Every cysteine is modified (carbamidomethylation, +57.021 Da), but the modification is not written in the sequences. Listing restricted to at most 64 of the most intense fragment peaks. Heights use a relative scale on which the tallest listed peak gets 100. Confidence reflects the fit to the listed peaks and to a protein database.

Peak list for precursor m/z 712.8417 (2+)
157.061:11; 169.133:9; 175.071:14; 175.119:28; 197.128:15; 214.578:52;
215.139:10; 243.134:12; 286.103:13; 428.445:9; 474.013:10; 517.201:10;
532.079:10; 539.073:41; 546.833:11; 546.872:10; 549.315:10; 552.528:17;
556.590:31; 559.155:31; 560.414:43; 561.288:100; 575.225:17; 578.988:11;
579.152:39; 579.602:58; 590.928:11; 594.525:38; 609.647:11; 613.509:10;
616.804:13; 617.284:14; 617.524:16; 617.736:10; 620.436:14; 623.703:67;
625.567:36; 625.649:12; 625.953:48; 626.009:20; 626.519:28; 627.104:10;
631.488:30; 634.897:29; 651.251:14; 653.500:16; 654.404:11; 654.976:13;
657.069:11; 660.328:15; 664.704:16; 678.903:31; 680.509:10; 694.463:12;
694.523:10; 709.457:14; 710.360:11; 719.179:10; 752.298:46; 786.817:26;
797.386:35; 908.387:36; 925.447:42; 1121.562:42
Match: SSEPVQHEENIR
Chance of being right: 99%
Formula: C58H93N19O23 | Error: -0.2 ppm | Intensity explained: 21% | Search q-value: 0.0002 | Protein: Tight junction protein 2 (Tjp2, Q9Z0U1) | Location: 934-945 | Residues the ladder does not order: P4-V5, E8-I11
Assigned peaks: y1 (175.119) | y5 (660.328) | y6 (797.386) | y7 (925.447) | y9 (1121.562) | y9^2 (561.288) | b2 (175.071) | y10-H2O^2 (616.804) | b2-H2O (157.061) | b3-H2O (286.103)

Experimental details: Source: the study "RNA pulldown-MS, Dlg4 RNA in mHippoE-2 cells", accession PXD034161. Sample source (organism): Mus musculus. Proteins were digested with trypsin. Analysis was carried out on Q Exactive HF.